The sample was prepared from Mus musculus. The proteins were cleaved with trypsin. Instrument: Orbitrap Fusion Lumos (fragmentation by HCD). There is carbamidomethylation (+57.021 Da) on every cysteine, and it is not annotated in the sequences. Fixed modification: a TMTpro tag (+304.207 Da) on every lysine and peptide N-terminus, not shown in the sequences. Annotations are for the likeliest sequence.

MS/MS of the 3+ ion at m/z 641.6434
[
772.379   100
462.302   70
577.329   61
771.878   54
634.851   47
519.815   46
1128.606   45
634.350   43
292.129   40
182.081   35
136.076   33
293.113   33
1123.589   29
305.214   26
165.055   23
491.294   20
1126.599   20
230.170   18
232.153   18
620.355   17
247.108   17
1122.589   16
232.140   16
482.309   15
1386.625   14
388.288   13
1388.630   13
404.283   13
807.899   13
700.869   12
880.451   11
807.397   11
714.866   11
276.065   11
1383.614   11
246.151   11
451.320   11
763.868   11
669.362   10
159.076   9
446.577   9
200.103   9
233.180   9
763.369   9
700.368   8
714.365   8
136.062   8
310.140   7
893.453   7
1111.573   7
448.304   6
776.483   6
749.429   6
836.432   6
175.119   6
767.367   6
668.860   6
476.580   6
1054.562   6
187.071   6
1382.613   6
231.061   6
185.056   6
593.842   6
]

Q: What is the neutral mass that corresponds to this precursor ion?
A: The calculation (m/z − 1.00728) × 3 returns 1921.908 Da.

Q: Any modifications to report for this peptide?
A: No, none.

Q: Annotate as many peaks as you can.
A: y1 (182.081) | y2 (310.140) | b1 (491.294) | b2²⁺ (462.302) | b3²⁺ (519.815) | b4²⁺ (577.329) | b5²⁺ (634.350) | b6²⁺ (714.365) | b7²⁺ (771.878) | b8²⁺ (807.397) | y2-H2O (292.129) | y2-NH3 (293.113) | b7-NH3²⁺ (763.369) | Y immonium (136.076) | tag ion (305.214) | b5²⁺ isotope (634.851) | b6²⁺ isotope (714.866) | b7-NH3²⁺ isotope (763.868) | b7²⁺ isotope (772.379) | b8²⁺ isotope (807.899)

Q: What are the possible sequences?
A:
#1 WKDDNCDAQY (prob. 99%)

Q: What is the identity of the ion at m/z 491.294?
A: At m/z 491.294 the ion is b1, which denotes the first residue (W), charge 1+.

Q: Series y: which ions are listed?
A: y1 and y2.

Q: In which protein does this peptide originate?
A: Lithostathine-1 (Reg1, P43137), residues 148 to 157.

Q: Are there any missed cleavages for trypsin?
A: Yes, 1: after K2.